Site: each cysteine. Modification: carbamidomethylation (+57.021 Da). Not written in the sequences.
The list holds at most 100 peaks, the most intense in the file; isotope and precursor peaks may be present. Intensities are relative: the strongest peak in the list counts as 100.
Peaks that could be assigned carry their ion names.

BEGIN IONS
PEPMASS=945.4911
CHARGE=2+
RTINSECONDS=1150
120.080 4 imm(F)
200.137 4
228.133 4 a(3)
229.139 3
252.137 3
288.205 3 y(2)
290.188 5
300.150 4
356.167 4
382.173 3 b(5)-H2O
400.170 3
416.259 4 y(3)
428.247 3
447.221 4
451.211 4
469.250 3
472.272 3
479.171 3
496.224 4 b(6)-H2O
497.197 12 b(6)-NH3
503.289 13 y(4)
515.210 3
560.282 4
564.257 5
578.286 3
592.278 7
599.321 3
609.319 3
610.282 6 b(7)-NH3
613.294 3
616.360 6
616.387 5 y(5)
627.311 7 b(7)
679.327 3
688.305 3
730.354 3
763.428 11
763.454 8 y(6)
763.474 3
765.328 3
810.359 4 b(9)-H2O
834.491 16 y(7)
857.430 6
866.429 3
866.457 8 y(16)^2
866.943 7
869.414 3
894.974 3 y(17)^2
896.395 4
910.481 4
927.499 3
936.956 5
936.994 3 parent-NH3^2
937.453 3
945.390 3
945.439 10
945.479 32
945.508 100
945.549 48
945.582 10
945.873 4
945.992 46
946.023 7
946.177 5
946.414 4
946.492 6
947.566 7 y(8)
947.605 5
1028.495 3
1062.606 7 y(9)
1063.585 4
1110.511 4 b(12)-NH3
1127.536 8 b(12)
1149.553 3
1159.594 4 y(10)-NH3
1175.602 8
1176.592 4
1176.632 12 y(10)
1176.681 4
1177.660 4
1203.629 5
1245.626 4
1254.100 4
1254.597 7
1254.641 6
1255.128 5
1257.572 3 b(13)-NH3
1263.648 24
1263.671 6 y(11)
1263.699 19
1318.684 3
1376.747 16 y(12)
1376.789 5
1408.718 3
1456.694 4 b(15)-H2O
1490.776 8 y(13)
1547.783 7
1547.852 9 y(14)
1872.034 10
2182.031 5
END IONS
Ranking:
1) TGPSGNLSNDLAFLSQLR	99%
Modified residues: none; Chemical formula: C81H132N24O28; Matched intensity: 26%; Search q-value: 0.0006; Protein match: Major antigen (A0A0K0ES28); Location: 525-542

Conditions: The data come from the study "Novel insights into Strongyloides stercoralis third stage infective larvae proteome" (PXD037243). Source organism: Strongyloides stercoralis. Recorded for this sample: material: infective third-stage larvae (iL3); time: 3 days agar plate culture; extract: RapiGest SF in TEAB lysate, tryptic digest. Peptides were produced with trypsin as the protease. Acquired on TripleTOF 5600.